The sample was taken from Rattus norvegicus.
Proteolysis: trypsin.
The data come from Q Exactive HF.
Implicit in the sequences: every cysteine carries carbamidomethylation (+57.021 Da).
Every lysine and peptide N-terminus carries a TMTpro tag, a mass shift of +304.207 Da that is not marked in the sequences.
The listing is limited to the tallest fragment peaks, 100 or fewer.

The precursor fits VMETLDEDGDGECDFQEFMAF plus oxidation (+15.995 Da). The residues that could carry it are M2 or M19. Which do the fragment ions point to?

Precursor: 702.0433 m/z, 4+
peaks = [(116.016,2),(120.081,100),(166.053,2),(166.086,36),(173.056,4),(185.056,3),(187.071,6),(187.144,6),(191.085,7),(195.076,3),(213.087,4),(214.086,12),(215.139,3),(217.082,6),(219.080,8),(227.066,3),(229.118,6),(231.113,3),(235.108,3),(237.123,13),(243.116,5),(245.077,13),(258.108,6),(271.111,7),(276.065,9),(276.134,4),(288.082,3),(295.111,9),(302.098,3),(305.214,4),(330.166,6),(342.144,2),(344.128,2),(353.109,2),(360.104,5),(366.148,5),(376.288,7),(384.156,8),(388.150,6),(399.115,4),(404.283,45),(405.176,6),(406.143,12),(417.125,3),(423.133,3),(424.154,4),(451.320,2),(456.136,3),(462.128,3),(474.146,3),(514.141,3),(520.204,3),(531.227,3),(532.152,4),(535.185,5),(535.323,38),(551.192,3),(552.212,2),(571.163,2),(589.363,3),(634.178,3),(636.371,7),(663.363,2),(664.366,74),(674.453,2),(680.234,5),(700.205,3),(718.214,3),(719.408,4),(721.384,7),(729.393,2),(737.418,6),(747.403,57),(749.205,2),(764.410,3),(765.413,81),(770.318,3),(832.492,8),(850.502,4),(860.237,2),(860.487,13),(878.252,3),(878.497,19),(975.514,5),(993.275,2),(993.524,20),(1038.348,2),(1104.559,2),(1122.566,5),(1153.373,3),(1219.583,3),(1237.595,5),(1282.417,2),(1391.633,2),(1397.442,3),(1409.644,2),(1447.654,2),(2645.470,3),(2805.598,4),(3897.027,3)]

The modification must be on M19, not on M2, to fit b2 at 535.323, b3 at 664.366 and b4 at 765.413. Site = M19; peptide = VMETLDEDGDGECDFQEFM[Oxidation]AF.

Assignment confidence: 0.99
Annotation:
y1 166.086
y2 237.123
y3 384.156
y4 531.227
b1 404.283
b2 535.323
b3 664.366
b4 765.413
b5 878.497
b6 993.524
b7 1122.566
b8 1237.595
b10 1409.644
y3-H2O 366.148
y6-H2O 770.318
b4-H2O 747.403
b5-H2O 860.487
b6-H2O 975.514
b7-H2O 1104.559
b8-H2O 1219.583
b10-H2O 1391.633
a1 376.288
a3 636.371
a4 737.418
a5 850.502
internal DG 173.056
internal GE 187.071
internal TL-CO 187.144
internal M[Oxidation]A-CO 191.085
internal TL 215.139
internal DE-CO 217.082
internal M[Oxidation]A 219.080
internal DE-H2O 227.066
internal LD 229.118
internal DE 245.077
internal QE 258.108
internal CD 276.065
internal FQ 276.134
internal DGD 288.082
internal FM[Oxidation] 295.111
internal EDG 302.098
internal TLD 330.166
internal DED 360.104
internal FQE 405.176
internal EFM[Oxidation]-H2O 406.143
internal DEDG 417.125
internal CDF 423.133
internal EFM[Oxidation] 424.154
internal DGEC 462.128
internal DFQE 520.204
internal CDFQ 551.192
internal QEFM[Oxidation] 552.212
imm F 120.081
intact tag 305.214